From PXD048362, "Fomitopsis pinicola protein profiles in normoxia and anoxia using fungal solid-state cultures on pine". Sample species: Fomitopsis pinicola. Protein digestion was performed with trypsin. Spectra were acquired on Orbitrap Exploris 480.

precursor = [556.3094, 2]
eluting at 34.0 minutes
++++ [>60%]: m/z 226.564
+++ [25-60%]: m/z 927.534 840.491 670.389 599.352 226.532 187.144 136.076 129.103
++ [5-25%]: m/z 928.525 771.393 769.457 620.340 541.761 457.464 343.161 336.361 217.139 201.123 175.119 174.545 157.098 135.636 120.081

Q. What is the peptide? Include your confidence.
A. SPSAVAPVIDR - secure

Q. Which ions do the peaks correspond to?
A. a2 (157.10) | y1 (175.12) | b4 (343.16) | y5 (599.35) | y6 (670.39) | y7 (769.46) | y8 (840.49) | y9 (927.53)

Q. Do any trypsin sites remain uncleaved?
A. Missed cleavages: none.